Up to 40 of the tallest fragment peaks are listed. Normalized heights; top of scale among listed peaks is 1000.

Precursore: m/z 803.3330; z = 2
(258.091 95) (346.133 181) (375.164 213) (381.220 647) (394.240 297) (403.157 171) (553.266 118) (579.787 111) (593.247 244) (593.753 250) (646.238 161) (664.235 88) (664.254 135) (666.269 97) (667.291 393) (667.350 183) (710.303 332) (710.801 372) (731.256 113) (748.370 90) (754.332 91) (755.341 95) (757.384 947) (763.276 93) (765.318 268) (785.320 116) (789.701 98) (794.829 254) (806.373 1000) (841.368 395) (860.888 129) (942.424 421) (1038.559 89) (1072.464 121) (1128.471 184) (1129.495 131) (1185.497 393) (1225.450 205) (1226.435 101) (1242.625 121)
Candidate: GESFGGETSNSGDPHK (0.90)
Formula: C65H96N20O28 | Mass error: -11.7 ppm | Matched intensity: 48% | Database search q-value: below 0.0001 | Termini: one end was not made by the enzyme
Peak assignments:
(258.091 95)(?) (346.133 181)(internal SNSG) (375.164 213)(?) (381.220 647)(y3) (394.240 297)(?) (403.157 171)(b4-H2O) (553.266 118)(y5) (579.787 111)(?) (593.247 244)(y12++) (593.753 250)(y12++ M+1) (646.238 161)(b7-H2O) (664.235 88)(?) (664.254 135)(b7) (666.269 97)(?) (667.291 393)(?) (667.350 183)(?) (710.303 332)(y14++) (710.801 372)(y14++ M+1) (731.256 113)(?) (748.370 90)(?) (754.332 91)(y7) (755.341 95)(?) (757.384 947)(?) (763.276 93)(?) (765.318 268)(?) (785.320 116)(?) (789.701 98)(?) (794.829 254)(parent-NH3++) (806.373 1000)(?) (841.368 395)(y8) (860.888 129)(?) (942.424 421)(y9) (1038.559 89)(?) (1072.464 121)(?) (1128.471 184)(y11) (1129.495 131)(?) (1185.497 393)(y12) (1225.450 205)(b13) (1226.435 101)(?) (1242.625 121)(?)

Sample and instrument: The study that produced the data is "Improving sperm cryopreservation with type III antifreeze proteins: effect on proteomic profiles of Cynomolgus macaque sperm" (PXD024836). The digestion used trypsin. Acquisition was done on timsTOF Pro.